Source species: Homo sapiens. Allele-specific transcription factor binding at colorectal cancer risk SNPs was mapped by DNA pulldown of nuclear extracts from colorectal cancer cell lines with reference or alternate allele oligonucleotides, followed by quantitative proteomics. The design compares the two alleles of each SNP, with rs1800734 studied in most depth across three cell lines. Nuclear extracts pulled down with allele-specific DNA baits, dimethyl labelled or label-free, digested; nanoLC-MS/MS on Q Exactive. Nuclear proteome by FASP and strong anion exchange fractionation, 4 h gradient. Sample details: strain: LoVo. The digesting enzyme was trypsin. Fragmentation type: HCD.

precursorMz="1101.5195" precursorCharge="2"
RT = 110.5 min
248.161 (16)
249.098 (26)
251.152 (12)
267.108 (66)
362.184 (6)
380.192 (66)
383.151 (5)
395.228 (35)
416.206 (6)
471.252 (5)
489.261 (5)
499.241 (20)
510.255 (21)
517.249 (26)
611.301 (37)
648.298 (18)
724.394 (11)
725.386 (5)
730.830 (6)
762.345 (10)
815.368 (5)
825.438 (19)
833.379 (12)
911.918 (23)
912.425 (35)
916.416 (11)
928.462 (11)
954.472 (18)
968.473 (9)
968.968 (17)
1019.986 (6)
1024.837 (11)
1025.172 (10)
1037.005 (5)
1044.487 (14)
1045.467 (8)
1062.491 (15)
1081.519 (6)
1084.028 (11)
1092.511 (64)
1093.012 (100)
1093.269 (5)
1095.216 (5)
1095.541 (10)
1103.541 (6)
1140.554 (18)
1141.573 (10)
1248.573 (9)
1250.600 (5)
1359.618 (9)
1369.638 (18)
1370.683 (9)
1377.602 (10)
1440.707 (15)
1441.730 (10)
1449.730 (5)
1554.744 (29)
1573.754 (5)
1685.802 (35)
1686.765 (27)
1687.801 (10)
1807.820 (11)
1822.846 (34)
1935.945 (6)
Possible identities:
#1 EHIHMNATQWETLTDFTK, probability 99%
Modifications: none; Calculated mass: 2201.0212 Da; Matched intensity: 84%; Backbone bonds with an ion: 15 of 17; Observed mass: 2201.024 Da
Fragment annotation:
prec-NH3 2+	1093.01
b3	380.19
b2	267.11
prec-H2O 2+	1092.51
y5	611.30
y15 2+ isotope	912.43
y3	395.23
y14	1685.80
y15	1822.85
y13	1554.74
b4	517.25
b2-H2O	249.10
y15 2+	911.92
y4	510.26
b4-H2O	499.24
y7	825.44
b5	648.30
y11	1369.64
y9	1140.55
y8	954.47
y16 2+ isotope	968.97
y2	248.16
y12	1440.71
b9	1062.49
b9-H2O	1044.49
b7	833.38
internal HI	251.15
b8-H2O	916.42
b15	1807.82
y6	724.39
b11	1377.60
b6	762.35
b10	1248.57
y16 2+	968.47
b9-NH3	1045.47
b12-H2O 2+	730.83
b3-H2O	362.18
y16	1935.95
a4	489.26
b7-H2O	815.37
y17 2+	1037.01
y10-H2O	1250.60
internal HMN	383.15